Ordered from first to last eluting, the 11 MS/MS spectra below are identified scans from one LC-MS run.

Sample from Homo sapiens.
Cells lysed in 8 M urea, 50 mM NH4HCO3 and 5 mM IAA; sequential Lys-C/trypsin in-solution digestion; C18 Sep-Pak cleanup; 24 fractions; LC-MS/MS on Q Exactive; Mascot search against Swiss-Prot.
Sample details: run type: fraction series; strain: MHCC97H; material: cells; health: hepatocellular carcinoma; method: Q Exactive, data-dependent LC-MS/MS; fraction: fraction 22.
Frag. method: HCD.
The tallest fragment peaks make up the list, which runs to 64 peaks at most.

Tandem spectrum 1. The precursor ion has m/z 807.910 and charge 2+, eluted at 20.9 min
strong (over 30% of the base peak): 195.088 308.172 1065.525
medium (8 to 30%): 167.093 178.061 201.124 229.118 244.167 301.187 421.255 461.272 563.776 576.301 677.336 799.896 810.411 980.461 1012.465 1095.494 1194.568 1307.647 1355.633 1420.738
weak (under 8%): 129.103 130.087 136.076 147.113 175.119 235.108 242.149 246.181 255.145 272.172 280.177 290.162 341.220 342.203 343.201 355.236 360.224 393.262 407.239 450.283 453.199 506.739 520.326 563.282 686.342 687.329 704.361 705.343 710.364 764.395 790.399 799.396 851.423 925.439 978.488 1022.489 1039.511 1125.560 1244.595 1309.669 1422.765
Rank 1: GHIIVDEFQN[+0.9840]TNVK (0.99)
Formula: C71H111N19O24 | Organism: Homo sapiens | Stretches of unproven order: G1-H2
Identified fragments: [(129.103, "y1-H2O"), (130.087, "y1-NH3"), (147.113, "y1"), (167.093, "a2"), (195.088, "b2"), (246.181, "y2"), (280.177, "a3"), (290.162, "b3-H2O"), (308.172, "b3"), (343.201, "y3-NH3"), (360.224, "y3"), (393.262, "a4"), (421.255, "b4"), (461.272, "y4"), (520.326, "b5"), (576.301, "y5"), (686.342, "y6-H2O"), (687.329, "y6-NH3"), (704.361, "y6"), (764.395, "b7"), (799.396, "p-NH3(2+)"), (851.423, "y7"), (980.461, "y8"), (1022.489, "b9-NH3"), (1039.511, "b9"), (1095.494, "y9"), (1194.568, "y10"), (1307.647, "y11"), (1420.738, "y12")]

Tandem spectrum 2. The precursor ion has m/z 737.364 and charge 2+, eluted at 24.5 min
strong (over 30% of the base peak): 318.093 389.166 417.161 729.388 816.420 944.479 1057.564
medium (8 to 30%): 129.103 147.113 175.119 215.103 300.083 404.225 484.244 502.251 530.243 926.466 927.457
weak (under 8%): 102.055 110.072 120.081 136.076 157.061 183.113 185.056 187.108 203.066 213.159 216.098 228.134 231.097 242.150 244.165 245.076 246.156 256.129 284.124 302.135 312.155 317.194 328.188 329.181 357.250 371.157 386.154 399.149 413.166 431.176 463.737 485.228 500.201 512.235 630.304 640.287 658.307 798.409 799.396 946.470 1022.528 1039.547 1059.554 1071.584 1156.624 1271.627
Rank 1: N[+0.9840]SDVLQSPLDSAAR (0.99)
Formula: C60H100N18O25 | Organism: Homo sapiens | Stretches of unproven order: N1-S2, P8-D10
Identified fragments: [(175.119, "y1"), (185.056, "b2-H2O"), (187.108, "internal DV-CO"), (203.066, "b2"), (213.159, "internal VL"), (215.103, "internal DV"), (216.098, "internal QS"), (242.150, "internal LQ"), (246.156, "y2"), (284.124, "internal SDV-H2O"), (300.083, "b3-H2O"), (302.135, "internal SDV"), (317.194, "y3"), (318.093, "b3"), (328.188, "internal DVL"), (329.181, "internal LQS"), (389.166, "a4"), (399.149, "b4-H2O"), (404.225, "y4"), (417.161, "b4"), (463.737, "y9-H2O(2+)"), (502.251, "a5"), (512.235, "b5-H2O"), (530.243, "b5"), (658.307, "b6"), (729.388, "y7"), (798.409, "y8-H2O"), (799.396, "y8-NH3"), (816.420, "y8"), (926.466, "y9-H2O"), (927.457, "y9-NH3"), (944.479, "y9"), (1039.547, "y10-H2O"), (1057.564, "y10"), (1156.624, "y11")]

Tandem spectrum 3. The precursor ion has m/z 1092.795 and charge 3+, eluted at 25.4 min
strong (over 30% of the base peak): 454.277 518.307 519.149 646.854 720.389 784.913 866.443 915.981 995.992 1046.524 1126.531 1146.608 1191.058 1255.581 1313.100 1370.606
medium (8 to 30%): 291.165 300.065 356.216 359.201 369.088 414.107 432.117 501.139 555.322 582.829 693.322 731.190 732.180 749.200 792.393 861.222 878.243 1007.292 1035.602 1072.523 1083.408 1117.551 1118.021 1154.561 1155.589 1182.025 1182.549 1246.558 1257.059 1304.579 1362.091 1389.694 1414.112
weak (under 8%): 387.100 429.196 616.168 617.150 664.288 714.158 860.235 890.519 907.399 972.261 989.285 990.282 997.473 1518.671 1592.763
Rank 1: C[+57.0215]SSNSDDEEC[+57.0215]TC[+57.0215]VYEFQEGAPVRPVSPR at M+1 (0.90)
Formula: C133H203N39O52S3 | Organism: Homo sapiens | Stretches of unproven order: C1-N4, G19-A20, P21-V22, P24-V25, S26-R28
Identified fragments: [(356.216, "y6(2+)"), (359.201, "y3"), (432.117, "b4-NH3"), (454.277, "y8(2+)"), (518.307, "y10(2+)"), (519.149, "b5-NH3"), (555.322, "y5"), (582.829, "y11(2+)"), (646.854, "y12(2+)"), (720.389, "y13(2+)"), (749.200, "b7-NH3"), (784.913, "y14(2+)"), (866.443, "y15(2+)"), (878.243, "b8-NH3"), (890.519, "y8-NH3"), (915.981, "y16(2+)"), (995.992, "y17(2+)"), (1007.292, "b9-NH3"), (1035.602, "y10"), (1046.524, "y18(2+)"), (1118.021, "y19-NH3(2+)"), (1126.531, "y19(2+)"), (1182.549, "y20-NH3(2+)"), (1191.058, "y20(2+)"), (1246.558, "y21-H2O(2+)"), (1255.581, "y21(2+)"), (1304.579, "y22-NH3(2+)"), (1313.100, "y22(2+)"), (1362.091, "y23-NH3(2+)"), (1370.606, "y23(2+)"), (1414.112, "y24(2+)")]

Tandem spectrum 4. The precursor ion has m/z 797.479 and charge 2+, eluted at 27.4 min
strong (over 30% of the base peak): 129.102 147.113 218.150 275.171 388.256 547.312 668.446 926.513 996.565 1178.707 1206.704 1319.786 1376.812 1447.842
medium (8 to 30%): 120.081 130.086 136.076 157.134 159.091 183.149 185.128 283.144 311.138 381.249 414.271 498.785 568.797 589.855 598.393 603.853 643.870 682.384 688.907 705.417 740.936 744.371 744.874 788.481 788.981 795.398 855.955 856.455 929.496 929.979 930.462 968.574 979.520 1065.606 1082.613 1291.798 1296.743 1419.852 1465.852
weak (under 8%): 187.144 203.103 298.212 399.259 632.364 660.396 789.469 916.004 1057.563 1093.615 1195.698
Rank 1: LALTLRPC[+57.0215]APILGAK (0.99)
Formula: C72H128N20O18S | Organism: Homo sapiens | Stretches of unproven order: P7-A9
Identified fragments: [(129.102, "y1-H2O"), (130.086, "y1-NH3"), (147.113, "y1"), (157.134, "a2"), (185.128, "b2"), (218.150, "y2"), (275.171, "y3"), (298.212, "b3"), (381.249, "b4-H2O"), (388.256, "y4"), (399.259, "b4"), (498.785, "b9(2+)"), (547.312, "b10(2+)"), (598.393, "y6"), (603.853, "b11(2+)"), (660.396, "b12(2+)"), (668.446, "b6"), (688.907, "b13(2+)"), (705.417, "y13(2+)"), (740.936, "y14(2+)"), (926.513, "y9"), (968.574, "a9"), (996.565, "b9"), (1082.613, "y10"), (1093.615, "b10"), (1178.707, "a11"), (1195.698, "y11"), (1206.704, "b11"), (1291.798, "a12"), (1296.743, "y12"), (1319.786, "b12"), (1376.812, "b13"), (1419.852, "a14"), (1447.842, "b14")]

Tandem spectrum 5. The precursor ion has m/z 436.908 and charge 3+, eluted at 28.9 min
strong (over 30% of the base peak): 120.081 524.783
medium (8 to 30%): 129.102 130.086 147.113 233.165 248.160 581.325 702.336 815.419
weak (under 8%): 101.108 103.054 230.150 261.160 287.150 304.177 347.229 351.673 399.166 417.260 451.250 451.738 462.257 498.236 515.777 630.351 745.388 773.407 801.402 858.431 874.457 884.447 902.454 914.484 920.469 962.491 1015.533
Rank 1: FLFRPWDVTK (0.99)
Formula: C65H93N15O14 | Organism: Homo sapiens | Stretches of unproven order: P5-W6
Identified fragments: [(101.108, "imm(K)"), (120.081, "imm(F)"), (129.102, "y1-H2O"), (130.086, "y1-NH3"), (147.113, "y1"), (230.150, "y2-H2O"), (233.165, "a2"), (248.160, "y2"), (261.160, "b2"), (304.177, "internal FR"), (347.229, "y3"), (399.166, "internal PWD"), (417.260, "internal LFR"), (451.250, "y7(2+)"), (462.257, "y4"), (498.236, "internal PWDV"), (515.777, "y8-H2O(2+)"), (524.783, "y8(2+)"), (581.325, "y9(2+)"), (745.388, "y6"), (962.491, "b7")]

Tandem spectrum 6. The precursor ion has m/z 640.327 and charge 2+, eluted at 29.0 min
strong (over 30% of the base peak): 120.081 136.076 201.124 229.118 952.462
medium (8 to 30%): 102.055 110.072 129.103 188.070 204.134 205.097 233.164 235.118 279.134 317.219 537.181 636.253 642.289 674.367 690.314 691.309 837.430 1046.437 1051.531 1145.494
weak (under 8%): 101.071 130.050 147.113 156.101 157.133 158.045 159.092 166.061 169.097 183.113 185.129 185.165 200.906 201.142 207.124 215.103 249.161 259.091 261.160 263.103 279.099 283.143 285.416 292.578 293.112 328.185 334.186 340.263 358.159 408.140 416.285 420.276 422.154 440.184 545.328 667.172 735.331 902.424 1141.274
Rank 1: DLVDYEEVLGK (0.99)
Formula: C57H90N12O21 | Organism: Homo sapiens | Stretches of unproven order: D1-L2
Identified fragments: [(102.055, "imm(E)"), (129.103, "y1-H2O"), (136.076, "imm(Y)"), (147.113, "y1"), (201.124, "a2"), (204.134, "y2"), (215.103, "internal VD"), (229.118, "b2"), (259.091, "internal EE"), (279.099, "internal DY"), (293.112, "internal YE"), (317.219, "y3"), (328.185, "b3"), (358.159, "internal EEV"), (408.140, "internal DYE"), (416.285, "y4"), (422.154, "internal YEE"), (537.181, "internal DYEE"), (545.328, "y5"), (674.367, "y6"), (837.430, "y7"), (952.462, "y8"), (1051.531, "y9")]

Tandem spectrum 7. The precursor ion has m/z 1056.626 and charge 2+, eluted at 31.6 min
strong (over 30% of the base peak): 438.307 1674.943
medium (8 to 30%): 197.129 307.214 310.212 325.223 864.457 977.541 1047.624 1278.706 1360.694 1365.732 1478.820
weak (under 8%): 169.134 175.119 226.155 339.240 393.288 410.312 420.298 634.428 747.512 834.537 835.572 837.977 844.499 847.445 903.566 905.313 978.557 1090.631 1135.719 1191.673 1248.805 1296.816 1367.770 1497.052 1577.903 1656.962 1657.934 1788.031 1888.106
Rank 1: KPVIPVLSSTILPSTYQIR (0.99)
Formula: C98H166N24O27 | Organism: Homo sapiens | Stretches of unproven order: K1-P2, P13-I18
Identified fragments: [(169.134, "internal PV-CO"), (175.119, "y1"), (197.129, "internal PV"), (226.155, "b2"), (307.214, "b3-H2O"), (310.212, "internal PVI"), (325.223, "b3"), (410.312, "a4"), (420.298, "b4-H2O"), (438.307, "b4"), (634.428, "b6"), (747.512, "b7"), (834.537, "b8"), (837.977, "y15(2+)"), (864.457, "y7"), (903.566, "b9-H2O"), (977.541, "y8"), (1047.624, "p-H2O(2+)"), (1090.631, "y9"), (1135.719, "b11"), (1191.673, "y10"), (1278.706, "y11"), (1365.732, "y12"), (1478.820, "y13"), (1577.903, "y14"), (1674.943, "y15"), (1788.031, "y16")]

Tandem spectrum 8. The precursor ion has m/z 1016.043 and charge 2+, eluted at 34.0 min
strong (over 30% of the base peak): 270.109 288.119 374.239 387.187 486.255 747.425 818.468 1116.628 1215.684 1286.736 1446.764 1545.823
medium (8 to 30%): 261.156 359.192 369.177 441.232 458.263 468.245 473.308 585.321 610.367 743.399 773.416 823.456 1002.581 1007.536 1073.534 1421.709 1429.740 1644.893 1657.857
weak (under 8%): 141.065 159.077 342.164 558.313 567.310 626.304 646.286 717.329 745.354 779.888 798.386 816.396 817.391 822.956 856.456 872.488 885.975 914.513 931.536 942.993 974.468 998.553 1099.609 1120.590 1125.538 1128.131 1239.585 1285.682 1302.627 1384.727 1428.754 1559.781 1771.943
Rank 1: GTEVVVC[+57.0215]AVNALAHHVLNK (0.99)
Formula: C88H147N27O26S | Organism: Homo sapiens | Stretches of unproven order: G1-T2
Identified fragments: [(141.065, "b2-H2O"), (159.077, "b2"), (261.156, "y2"), (270.109, "b3-H2O"), (288.119, "b3"), (359.192, "a4"), (369.177, "b4-H2O"), (374.239, "y3"), (387.187, "b4"), (458.263, "a5"), (468.245, "b5-H2O"), (473.308, "y4"), (486.255, "b5"), (567.310, "b6-H2O"), (585.321, "b6"), (610.367, "y5"), (745.354, "b7"), (747.425, "y6"), (773.416, "y14(2+)"), (779.888, "b15(2+)"), (798.386, "b8-H2O"), (816.396, "b8"), (818.468, "y7"), (822.956, "y15(2+)"), (823.456, "y15(2+) 13C"), (872.488, "y16(2+)"), (885.975, "b17(2+)"), (914.513, "y8-NH3"), (931.536, "y8"), (942.993, "b18(2+)"), (1002.581, "y9"), (1007.536, "p-NH3(2+)"), (1099.609, "y10-NH3"), (1116.628, "y10"), (1215.684, "y11"), (1286.736, "y12"), (1421.709, "b14"), (1429.740, "y13-NH3"), (1446.764, "y13"), (1545.823, "y14"), (1644.893, "y15"), (1657.857, "b16")]

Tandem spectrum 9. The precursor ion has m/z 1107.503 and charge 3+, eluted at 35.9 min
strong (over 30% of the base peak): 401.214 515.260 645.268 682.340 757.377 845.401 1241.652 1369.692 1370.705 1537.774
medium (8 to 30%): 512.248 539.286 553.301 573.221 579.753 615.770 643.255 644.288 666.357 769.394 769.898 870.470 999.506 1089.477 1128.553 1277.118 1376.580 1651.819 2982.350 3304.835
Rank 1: [+43.0058]-M[+15.9949]AVDALEYDESAEDANPAGALEEILENPER (0.90)
Formula: C138H214N36O57S | Organism: Homo sapiens | Stretches of unproven order: M1-A15, P17-A18, G19-A20, P28-R30
Identified fragments: [(401.214, "y3"), (515.260, "y4"), (644.288, "y5"), (757.377, "y6"), (769.394, "y14(2+)"), (769.898, "y14(2+) 13C"), (870.470, "y7"), (999.506, "y8"), (1128.553, "y9"), (1241.652, "y10"), (1369.692, "y12"), (1370.705, "y12 13C"), (1537.774, "y14"), (1651.819, "y15")]

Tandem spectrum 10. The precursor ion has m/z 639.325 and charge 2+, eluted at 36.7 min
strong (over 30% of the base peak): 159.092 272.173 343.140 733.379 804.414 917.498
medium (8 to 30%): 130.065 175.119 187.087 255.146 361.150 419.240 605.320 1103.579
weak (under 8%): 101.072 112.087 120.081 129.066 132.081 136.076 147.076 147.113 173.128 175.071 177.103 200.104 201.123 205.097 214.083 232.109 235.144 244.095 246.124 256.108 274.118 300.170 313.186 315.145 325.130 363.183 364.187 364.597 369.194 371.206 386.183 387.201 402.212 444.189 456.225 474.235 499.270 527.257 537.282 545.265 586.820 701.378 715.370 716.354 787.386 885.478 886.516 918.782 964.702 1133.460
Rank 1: SSWLAQWFPR (0.99)
Formula: C62H84N16O14 | Organism: Homo sapiens | Stretches of unproven order: none
Identified fragments: [(101.072, "imm(Q)"), (112.087, "imm(R-NH3)"), (120.081, "imm(F)"), (147.076, "a2"), (159.092, "imm(W)"), (175.071, "b2"), (175.119, "y1"), (200.104, "internal AQ"), (246.124, "internal SW-CO"), (255.146, "y2-NH3"), (256.108, "internal SW-H2O"), (272.173, "y2"), (274.118, "internal SW"), (300.170, "internal WL"), (313.186, "internal LAQ"), (315.145, "internal QW"), (343.140, "b3-H2O"), (361.150, "b3"), (369.194, "internal SWL-H2O"), (371.206, "internal WLA"), (386.183, "internal AQW"), (387.201, "internal SWL"), (402.212, "y3-NH3"), (419.240, "y3"), (456.225, "b4-H2O"), (474.235, "b4"), (499.270, "internal WLAQ"), (527.257, "b5-H2O"), (605.320, "y4"), (716.354, "y5-NH3"), (733.379, "y5"), (787.386, "y6-NH3"), (804.414, "y6"), (917.498, "y7"), (1103.579, "y8")]

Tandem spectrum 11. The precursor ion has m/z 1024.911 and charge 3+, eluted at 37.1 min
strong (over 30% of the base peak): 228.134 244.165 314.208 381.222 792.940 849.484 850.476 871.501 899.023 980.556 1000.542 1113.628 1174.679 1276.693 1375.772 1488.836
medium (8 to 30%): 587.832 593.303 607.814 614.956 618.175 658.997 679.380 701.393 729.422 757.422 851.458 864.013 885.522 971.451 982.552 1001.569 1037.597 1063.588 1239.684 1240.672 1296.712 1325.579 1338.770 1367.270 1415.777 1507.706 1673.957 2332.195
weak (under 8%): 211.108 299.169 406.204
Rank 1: VQIHDTRPVKPELALVYIEYLLTHPK (0.99)
Formula: C144H230N36O38 | Organism: Homo sapiens | Stretches of unproven order: V1-Q2, I3-D5, T6-K10, P11-L13, Y20-L21, L22-T23, P25-K26
Identified fragments: [(211.108, "b2-NH3"), (228.134, "b2"), (244.165, "y2"), (381.222, "y3"), (587.832, "b10(2+)"), (593.303, "b5"), (679.380, "y11-H2O(2+)"), (757.422, "b13(2+)"), (792.940, "b14(2+)"), (849.484, "b15(2+)"), (871.501, "y7"), (899.023, "b16(2+)"), (980.556, "b17(2+)"), (982.552, "y8-H2O"), (1000.542, "y8"), (1113.628, "y9"), (1174.679, "b10"), (1239.684, "b21(2+)"), (1276.693, "y10"), (1375.772, "y11"), (1488.836, "y12")]